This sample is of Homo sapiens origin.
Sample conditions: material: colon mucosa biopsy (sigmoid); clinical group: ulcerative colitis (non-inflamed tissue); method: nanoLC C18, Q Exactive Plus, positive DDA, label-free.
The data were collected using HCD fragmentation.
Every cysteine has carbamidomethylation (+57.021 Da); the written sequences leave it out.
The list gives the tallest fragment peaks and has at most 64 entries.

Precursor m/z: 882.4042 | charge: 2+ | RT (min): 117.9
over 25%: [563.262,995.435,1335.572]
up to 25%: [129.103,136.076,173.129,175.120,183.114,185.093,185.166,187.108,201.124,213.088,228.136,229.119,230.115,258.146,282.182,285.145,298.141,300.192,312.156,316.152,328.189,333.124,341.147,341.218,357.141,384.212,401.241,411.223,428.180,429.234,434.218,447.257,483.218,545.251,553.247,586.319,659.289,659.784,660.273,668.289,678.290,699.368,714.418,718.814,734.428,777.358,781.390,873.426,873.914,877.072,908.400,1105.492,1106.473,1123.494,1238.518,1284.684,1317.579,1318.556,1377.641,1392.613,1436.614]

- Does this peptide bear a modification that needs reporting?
  No, nothing to report.

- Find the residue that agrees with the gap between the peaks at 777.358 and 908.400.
  Difference 131.042, in line with methionine (M) (residue mass 131.040).

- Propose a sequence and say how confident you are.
  LDVTPDQSMVDEGMAR
Reliability: 99%

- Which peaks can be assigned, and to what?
  1335.572 -> y12, 563.262 -> y5, 995.435 -> y9, 668.289 -> y12(2+), 229.119 -> b2, 201.124 -> a2, 1123.494 -> y10, 908.400 -> y8, 678.290 -> y6, 777.358 -> y7, 341.147 -> int PDQ, 434.218 -> y4, 328.189 -> b3, 1238.518 -> y11, 429.234 -> b4, 213.088 -> int PD, 175.120 -> y1, 718.814 -> y13(2+), 316.152 -> int DVT, 1106.473 -> y10-NH3, 1436.614 -> y13, 411.223 -> b4-H2O, 298.141 -> int DVT-H2O, 1318.556 -> y12-NH3, 185.093 -> int PD-CO, 428.180 -> int PDQS, 300.192 -> a3, 660.273 -> y6-H2O, 401.241 -> a4, 553.247 -> y10-H2O(2+), 545.251 -> y5-H2O, 659.289 -> y12-H2O(2+)